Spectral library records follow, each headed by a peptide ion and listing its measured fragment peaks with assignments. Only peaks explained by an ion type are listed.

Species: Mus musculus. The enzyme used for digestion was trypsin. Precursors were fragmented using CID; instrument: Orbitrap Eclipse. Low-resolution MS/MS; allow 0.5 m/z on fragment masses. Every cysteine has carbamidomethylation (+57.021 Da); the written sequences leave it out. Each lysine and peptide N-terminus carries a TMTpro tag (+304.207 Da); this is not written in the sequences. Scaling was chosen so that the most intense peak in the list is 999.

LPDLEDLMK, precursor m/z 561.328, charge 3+
<551.08, 999> "b7(2+)"|<451.45, 715> "y1"|<582.53, 596> "y2"
<616.48, 534> "b8(2+)"|<494.46, 362> "b6(2+)"|<987.59, 298> "b6"
<452.45, 73> "y1 13C"|<418.38, 63> "b1"|<436.88, 62> "b5(2+)"
<988.61, 49> "b6 13C"|<743.70, 40> "b4"|<348.39, 33> "y3(2+)"
<872.58, 29> "b5"|<695.60, 27> "y3"|<1100.72, 26> "b7"
<630.49, 22> "b3"|<810.61, 12> "y4"
Match probability: 0.99